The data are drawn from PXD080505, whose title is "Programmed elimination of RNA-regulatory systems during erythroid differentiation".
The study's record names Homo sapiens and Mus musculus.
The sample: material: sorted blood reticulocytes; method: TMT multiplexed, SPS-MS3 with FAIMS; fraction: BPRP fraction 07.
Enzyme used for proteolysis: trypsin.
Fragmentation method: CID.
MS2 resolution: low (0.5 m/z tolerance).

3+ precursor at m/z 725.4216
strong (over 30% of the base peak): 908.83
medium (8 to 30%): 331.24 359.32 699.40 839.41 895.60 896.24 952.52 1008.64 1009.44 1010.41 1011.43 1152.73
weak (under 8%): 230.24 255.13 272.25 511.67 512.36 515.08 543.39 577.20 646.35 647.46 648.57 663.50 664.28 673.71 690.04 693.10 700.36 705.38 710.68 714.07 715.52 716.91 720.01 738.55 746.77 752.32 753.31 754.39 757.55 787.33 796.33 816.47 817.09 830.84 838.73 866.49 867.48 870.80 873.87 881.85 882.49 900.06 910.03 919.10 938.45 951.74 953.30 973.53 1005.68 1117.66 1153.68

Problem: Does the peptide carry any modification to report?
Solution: Yes. Modification(s): a TMT 6/10/11-plex tag on the N-terminus.

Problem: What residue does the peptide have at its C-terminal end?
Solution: Arginine, symbol R.

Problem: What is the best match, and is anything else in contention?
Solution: (+229.16)-EPSPILRPNLEGSGLLPR
Estimated confidence: 0.99

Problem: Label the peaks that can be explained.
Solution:
y2: 272.25
y7: 699.40
y11: 1152.73
y17++: 908.83
b1: 359.32
b3: 543.39
b6: 866.49
b11++: 738.55
b14++: 839.41
b15++: 895.60
b16++: 952.52
b7-NH3: 1005.68
a1: 331.24
y7 iso1: 700.36
y11 iso1: 1153.68

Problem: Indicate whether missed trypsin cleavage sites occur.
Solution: No missed cleavages.